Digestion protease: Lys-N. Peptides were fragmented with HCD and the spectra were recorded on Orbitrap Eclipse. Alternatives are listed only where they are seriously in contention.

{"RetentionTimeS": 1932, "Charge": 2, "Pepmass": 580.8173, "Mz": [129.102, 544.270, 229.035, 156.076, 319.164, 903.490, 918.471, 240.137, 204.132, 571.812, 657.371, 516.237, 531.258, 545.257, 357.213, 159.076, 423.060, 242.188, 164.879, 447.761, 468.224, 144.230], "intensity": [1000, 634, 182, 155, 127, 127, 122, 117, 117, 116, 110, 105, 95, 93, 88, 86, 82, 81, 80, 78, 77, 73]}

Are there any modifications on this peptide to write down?
No modifications to list.

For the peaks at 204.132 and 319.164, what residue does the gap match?
They sit 115.032 apart, and that matches aspartate (D) (residue mass 115.027).

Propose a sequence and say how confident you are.
  KEVFIPQDGK [firm, 99%]

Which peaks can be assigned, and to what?
y1-H2O: 129.102
y2: 204.132
b2-H2O: 240.137
y3: 319.164
b3: 357.213
y5: 544.270
precursor-H2O^2: 571.812
y8: 903.490

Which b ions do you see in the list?
b3.